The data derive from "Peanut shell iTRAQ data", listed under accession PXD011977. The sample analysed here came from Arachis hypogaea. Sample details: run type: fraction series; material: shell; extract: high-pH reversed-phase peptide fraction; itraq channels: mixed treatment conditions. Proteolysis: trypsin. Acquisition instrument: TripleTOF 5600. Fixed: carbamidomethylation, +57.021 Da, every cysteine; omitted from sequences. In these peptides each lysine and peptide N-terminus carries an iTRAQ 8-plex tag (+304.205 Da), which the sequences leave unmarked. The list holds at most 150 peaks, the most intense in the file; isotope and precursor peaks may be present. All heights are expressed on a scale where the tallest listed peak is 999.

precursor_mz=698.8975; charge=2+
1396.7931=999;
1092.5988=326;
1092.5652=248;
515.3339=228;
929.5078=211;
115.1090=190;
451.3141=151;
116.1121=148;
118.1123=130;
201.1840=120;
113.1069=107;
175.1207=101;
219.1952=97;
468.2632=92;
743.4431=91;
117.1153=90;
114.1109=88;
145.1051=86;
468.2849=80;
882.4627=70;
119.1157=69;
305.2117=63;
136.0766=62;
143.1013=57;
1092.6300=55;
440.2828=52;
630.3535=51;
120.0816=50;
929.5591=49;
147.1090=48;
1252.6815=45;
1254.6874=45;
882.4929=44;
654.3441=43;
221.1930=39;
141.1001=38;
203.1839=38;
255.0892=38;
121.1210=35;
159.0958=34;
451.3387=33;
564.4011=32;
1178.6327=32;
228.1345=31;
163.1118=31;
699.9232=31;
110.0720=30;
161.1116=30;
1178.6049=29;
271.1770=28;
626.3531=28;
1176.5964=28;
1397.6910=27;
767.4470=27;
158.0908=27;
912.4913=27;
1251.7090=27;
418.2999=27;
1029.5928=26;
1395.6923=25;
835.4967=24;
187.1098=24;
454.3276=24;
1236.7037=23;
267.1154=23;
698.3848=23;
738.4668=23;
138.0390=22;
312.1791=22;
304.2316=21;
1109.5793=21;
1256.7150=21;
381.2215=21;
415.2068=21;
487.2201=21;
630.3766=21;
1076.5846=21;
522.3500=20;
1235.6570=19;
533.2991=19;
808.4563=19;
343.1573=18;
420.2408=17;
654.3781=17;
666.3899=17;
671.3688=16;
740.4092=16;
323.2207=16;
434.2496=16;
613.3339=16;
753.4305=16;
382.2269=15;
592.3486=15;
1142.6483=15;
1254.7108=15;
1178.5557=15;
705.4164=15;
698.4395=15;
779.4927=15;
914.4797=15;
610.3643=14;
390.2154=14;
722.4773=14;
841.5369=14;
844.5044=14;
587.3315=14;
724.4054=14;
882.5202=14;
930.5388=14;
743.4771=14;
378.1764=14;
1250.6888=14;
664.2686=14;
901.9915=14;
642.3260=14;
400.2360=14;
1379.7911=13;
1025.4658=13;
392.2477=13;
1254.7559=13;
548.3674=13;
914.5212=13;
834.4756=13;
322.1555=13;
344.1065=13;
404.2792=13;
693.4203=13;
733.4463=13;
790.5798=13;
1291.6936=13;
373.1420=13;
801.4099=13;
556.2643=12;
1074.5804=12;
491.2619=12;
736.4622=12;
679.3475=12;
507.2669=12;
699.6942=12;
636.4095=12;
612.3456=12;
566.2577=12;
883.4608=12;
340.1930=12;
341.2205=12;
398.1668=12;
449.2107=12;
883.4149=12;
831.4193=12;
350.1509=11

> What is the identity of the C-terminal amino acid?
R, that is, arginine.

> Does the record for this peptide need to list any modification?
No, there is none to report.

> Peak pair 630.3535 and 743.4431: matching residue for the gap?
It works out to 113.0896, which fits leucine or isoleucine (L/I) (residue mass 113.0841).

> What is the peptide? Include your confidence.
YWIDVQLR 0.99

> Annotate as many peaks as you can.
y1 at 175.1207 | y4 at 515.3339 | y5 at 630.3535 | y6 at 743.4431 | y7 at 929.5078 | b1 at 468.2849 | b2 at 654.3441 | b3 at 767.4470 | b4 at 882.4627 | b6 at 1109.5793 | y1-NH3 at 158.0908 | y2-NH3 at 271.1770 | y5-H2O at 612.3456 | y5-NH3 at 613.3339 | y7-NH3 at 912.4913 | b6-NH3 at 1092.5652 | a1 at 440.2828 | a2 at 626.3531 | precursor at 1396.7931 | int VQL at 341.2205 | imm(Y) at 136.0766 | tag ion at 305.2117 | reporter at 113.1069 | reporter at 114.1109 | reporter at 115.1090 | reporter at 116.1121 | reporter at 117.1153 | reporter at 118.1123 | reporter at 119.1157 | reporter at 121.1210

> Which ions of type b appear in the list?
b1, b2, b3, b4 and b6.

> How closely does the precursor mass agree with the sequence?
Expected m/z 698.8981; deviation -0.9 ppm.

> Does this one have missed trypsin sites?
No missed cleavages.

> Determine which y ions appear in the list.
y1, y4, y5, y6 and y7.